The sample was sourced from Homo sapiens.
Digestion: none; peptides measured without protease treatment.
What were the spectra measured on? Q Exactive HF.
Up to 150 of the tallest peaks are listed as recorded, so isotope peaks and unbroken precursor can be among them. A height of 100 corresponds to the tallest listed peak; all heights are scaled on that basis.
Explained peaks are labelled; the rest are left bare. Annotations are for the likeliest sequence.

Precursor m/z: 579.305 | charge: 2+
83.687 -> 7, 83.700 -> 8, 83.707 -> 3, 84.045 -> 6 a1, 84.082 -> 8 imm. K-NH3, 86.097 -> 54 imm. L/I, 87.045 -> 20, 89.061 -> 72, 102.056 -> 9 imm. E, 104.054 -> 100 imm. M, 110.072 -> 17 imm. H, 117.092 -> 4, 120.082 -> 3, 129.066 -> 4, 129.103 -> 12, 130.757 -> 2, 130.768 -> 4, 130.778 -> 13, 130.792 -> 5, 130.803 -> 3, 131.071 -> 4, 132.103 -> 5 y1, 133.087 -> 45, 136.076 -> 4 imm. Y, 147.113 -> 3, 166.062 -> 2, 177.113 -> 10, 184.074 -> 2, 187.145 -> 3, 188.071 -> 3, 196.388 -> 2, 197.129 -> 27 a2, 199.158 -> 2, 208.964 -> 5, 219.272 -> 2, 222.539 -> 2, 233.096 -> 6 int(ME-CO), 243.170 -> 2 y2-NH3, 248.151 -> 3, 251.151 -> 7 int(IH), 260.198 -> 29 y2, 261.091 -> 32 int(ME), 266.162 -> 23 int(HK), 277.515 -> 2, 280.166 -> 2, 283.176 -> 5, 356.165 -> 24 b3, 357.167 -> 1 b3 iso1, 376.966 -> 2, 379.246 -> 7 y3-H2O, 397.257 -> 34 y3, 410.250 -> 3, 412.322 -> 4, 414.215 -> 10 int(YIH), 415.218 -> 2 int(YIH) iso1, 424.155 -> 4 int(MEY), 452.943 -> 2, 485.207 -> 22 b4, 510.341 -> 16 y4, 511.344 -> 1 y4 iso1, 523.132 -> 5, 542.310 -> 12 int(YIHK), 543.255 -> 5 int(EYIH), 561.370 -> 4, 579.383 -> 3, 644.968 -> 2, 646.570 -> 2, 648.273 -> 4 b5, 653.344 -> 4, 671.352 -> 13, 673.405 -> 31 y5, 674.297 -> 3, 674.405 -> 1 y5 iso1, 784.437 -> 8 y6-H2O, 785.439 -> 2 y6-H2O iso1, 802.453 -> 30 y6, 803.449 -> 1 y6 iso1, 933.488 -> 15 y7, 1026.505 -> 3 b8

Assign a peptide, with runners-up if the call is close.
[Gln->pyro-Glu]-QIMEYIHKI
Estimated confidence: 0.99

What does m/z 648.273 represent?
That's b5 at m/z 648.273, in other words the first 5 residues (QIMEY), charge 1+.

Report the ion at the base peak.
That peak, m/z 104.054, is imm. M: the immonium ion of methionine.

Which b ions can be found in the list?
b3, b4, b5 and b8.